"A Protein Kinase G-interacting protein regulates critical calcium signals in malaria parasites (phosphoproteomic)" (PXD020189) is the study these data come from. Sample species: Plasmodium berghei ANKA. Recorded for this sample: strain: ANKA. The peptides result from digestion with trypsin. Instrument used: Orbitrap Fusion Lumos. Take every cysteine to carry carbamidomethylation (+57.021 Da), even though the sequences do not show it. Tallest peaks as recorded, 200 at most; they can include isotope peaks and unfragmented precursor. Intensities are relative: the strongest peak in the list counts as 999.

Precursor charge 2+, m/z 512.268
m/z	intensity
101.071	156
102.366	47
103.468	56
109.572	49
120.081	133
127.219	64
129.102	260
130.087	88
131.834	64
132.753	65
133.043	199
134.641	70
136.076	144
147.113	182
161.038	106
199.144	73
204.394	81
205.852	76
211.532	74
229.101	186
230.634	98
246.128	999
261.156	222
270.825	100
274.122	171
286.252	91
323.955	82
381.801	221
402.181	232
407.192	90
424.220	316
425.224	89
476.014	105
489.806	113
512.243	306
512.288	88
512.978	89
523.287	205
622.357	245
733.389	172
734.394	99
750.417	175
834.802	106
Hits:
- CLQVVYNK	99%
Molecular formula: C45H74N12O13S | Bond coverage: 6 of 7 | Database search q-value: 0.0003 | Protein's organism: Plasmodium berghei
Explained peaks: 147.113 y1, 261.156 y2, 424.220 y3, 523.287 y4, 622.357 y5, 750.417 y6, 274.122 b2, 402.181 b3, 129.102 y1-H2O, 130.087 y1-NH3, 407.192 y3-NH3, 733.389 y6-NH3, 133.043 a1, 246.128 a2, 199.144 int VV, 101.071 Imm-Q, 136.076 Imm-Y, 425.224 y3 isotope, 734.394 y6-NH3 isotope